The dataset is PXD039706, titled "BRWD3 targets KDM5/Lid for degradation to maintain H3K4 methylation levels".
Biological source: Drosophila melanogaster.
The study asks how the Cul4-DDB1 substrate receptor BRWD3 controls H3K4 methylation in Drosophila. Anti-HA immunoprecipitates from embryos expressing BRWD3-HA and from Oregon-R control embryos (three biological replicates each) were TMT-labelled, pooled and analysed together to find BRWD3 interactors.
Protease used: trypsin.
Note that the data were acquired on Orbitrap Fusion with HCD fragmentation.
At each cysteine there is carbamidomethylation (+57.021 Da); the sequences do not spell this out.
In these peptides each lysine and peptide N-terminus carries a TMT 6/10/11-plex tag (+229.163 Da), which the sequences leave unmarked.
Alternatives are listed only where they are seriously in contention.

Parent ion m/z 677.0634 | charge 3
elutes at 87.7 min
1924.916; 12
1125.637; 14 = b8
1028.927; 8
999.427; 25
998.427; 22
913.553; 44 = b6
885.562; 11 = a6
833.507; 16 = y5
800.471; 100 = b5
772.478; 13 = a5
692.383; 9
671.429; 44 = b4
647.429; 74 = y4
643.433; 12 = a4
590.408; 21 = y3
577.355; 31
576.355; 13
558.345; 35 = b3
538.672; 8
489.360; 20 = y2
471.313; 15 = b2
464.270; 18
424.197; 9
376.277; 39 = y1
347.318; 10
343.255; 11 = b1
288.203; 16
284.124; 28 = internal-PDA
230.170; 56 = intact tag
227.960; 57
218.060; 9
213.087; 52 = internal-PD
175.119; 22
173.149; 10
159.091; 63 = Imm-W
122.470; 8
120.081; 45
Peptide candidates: {"LQSIEIPDAWGTIK": "99%"}
PTMs: only the fixed ones
Molecular formula: C88[13C]8H155N19[15N]2O26
Calculated monoisotopic mass: 2028.1661 Da
Cleavages seen: 12 of 13
From protein: LD23292p (Mcr, Q9VLT3)
Location: 1528-1541
Taxon: Drosophila melanogaster
Measured neutral mass: 2028.168 Da
Order not shown by the fragments: P7-D8